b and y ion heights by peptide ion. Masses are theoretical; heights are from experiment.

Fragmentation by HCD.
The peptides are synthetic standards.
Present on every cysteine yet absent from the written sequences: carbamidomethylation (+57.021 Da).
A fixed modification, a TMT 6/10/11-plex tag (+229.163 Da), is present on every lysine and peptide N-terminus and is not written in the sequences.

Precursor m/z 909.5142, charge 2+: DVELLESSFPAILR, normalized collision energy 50
175.119	47	y1
288.203	7	y2
345.197	100	b1
401.287	1	y3
444.266	20	b2
569.377	4	y5
573.308	44	b3
686.392	25	b4
716.445	1	y6
799.476	8	b5
890.509	2	y8
928.519	4	b6
1015.551	1	b7

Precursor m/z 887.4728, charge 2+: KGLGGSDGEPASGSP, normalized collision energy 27
116.071	3	y1
203.103	2	y2
515.246	18	y6
537.321	18	b7^2
587.428	2	b1
630.353	14	b9^2
678.880	4	b10^2
701.310	4	y8
714.398	16	b11^2
757.534	1	b3
757.914	20	b12^2
786.425	21	b13^2
829.941	100	b14^2
1073.635	11	b7
1259.700	18	b9
1427.789	1	b11

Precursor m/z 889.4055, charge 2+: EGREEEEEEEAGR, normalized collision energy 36
175.119	50	y1
232.140	11	y2
303.178	79	y3
359.213	23	b1
416.234	4	b2
432.220	40	y4
480.235	3	b6^2
544.757	5	b7^2
561.263	36	y5
572.335	16	b3
609.278	14	b8^2
673.799	20	b9^2
690.305	35	y6
701.378	7	b4
710.303	100	y12^2
738.320	34	b10^2
773.839	17	b11^2
819.348	29	y7
830.421	17	b5
948.391	24	y8
959.463	23	b6
1077.433	14	y9
1088.506	19	b7
1206.476	22	y10
1217.548	24	b8
1346.591	19	b9
1475.634	20	b10
1546.671	3	b11
1603.692	17	b12

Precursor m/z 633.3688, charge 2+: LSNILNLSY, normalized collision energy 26
182.081	11	y1
269.113	30	y2
343.254	1	b1
382.197	4	y3
496.240	2	y4
544.329	13	b3
657.413	72	b4
770.497	53	b5
884.540	100	b6
997.624	40	b7
1084.656	5	b8

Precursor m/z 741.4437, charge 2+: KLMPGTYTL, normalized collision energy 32
132.102	2	y1
233.150	25	y2
396.213	3	y3
464.806	5	b4^2
493.317	20	b5^2
543.841	95	b6^2
587.428	16	b1
625.373	100	b7^2
651.335	34	y6
675.896	88	b8^2
700.512	22	b2
782.375	4	y7
831.553	52	b3
985.627	5	b5
1086.675	13	b6
1249.738	5	b7

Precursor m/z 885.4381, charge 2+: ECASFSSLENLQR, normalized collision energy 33
175.119	100	y1
303.178	25	y2
359.213	100	b1
416.262	12	y3
519.243	50	b2
530.305	75	y4
590.281	38	b3
659.347	12	y5
677.313	38	b4
772.431	12	y6
824.381	38	b5
859.463	12	y7
911.413	38	b6
946.495	25	y8
998.445	38	b7
1093.564	25	y9
1111.529	12	b8
1180.596	25	y10
1240.572	38	b9
1251.633	25	y11
1354.615	12	b10
1411.663	25	y12

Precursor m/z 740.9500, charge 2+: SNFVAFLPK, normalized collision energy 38
317.202	13	b1
376.276	11	y1
431.245	16	b2
473.328	100	y2
578.314	29	b3
586.413	15	y3
677.382	28	b4
733.481	10	y4
748.419	37	b5
804.518	15	y5
895.488	35	b6
903.586	5	y6
1008.572	19	b7
1050.655	1	y7
1164.698	1	y8

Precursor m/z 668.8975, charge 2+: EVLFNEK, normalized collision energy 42
359.213	100	b1
376.276	35	y1
440.260	4	y5^2
458.281	70	b2
505.318	17	y2
571.365	49	b3
619.361	26	y3
718.434	18	b4
766.430	22	y4
832.477	14	b5
879.514	18	y5
961.519	8	b6
978.582	10	y6

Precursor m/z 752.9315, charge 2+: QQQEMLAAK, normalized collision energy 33
358.229	100	b1
376.276	92	y1
447.313	72	y2
486.287	65	b2
518.350	93	y3
614.346	44	b3
631.434	59	y4
743.389	99	b4
762.474	65	y5
874.429	76	b5
891.517	54	y6
987.513	66	b6
1019.576	35	y7
1058.550	88	b7
1129.587	59	b8
1147.634	80	y8

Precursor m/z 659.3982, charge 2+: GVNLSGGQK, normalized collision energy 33
287.192	44	b1
376.276	73	y1
386.260	55	b2
500.303	77	b3
504.334	20	y2
613.387	26	b4
618.377	52	y4
700.419	54	b5
705.409	100	y5
818.493	50	y6
932.536	80	y7
942.521	51	b8
1031.605	18	y8

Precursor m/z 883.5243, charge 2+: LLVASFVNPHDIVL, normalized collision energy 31
343.254	5	b1
456.338	5	b2
555.407	7	b3
596.340	2	y5
626.444	5	b4
654.387	10	b10^2
693.393	8	y6
711.901	100	b11^2
712.401	49	y13^2
713.476	6	b5
768.443	47	b12^2
817.977	25	b13^2
860.544	8	b6
959.613	13	b7
1073.656	24	b8

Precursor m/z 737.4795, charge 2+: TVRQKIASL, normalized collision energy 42
132.102	5	y1
219.134	8	y2
331.218	100	b1
430.286	19	b2
536.356	43	b5^2
572.374	7	y8^2
586.387	39	b3
592.898	36	b6^2
628.416	43	b7^2
671.932	46	b8^2
714.446	36	b4
760.513	15	y5
888.572	23	y6
1143.741	12	y8

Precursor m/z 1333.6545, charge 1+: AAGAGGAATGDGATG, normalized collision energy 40
177.087	3	y2
301.207	100	b1
372.244	71	b2
429.266	93	b3
500.303	50	b4
557.324	48	b5
614.346	93	b6
685.383	59	b7
756.420	20	b8
857.468	4	b9
1029.516	9	b11
1086.538	4	b12